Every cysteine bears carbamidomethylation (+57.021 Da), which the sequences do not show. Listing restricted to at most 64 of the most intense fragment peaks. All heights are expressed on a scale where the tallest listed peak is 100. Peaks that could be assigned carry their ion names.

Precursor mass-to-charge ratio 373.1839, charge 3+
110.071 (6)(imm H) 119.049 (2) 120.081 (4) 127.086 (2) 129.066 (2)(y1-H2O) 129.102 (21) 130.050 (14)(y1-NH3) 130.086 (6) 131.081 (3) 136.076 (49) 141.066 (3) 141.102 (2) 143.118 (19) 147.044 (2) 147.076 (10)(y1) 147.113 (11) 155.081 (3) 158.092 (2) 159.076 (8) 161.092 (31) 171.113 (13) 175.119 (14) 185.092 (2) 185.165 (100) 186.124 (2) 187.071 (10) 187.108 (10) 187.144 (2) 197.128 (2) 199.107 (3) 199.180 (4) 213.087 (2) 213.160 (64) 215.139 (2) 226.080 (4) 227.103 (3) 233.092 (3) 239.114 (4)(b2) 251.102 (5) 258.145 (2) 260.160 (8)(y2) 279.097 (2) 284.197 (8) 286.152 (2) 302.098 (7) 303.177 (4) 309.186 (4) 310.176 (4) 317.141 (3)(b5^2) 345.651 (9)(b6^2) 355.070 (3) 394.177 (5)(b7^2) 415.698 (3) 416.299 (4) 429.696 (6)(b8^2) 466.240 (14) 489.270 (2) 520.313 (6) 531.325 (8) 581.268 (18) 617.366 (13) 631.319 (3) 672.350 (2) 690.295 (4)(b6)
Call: THEQHGPALQ
Probability correct: 75%
Other candidates: none

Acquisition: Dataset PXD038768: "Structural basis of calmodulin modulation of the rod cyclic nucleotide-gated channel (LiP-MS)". The sample was obtained from Bos taurus. Recorded for this sample: material: rod outer segment membranes. For digestion, trypsin was used. Instrument: Orbitrap Exploris 480, HCD.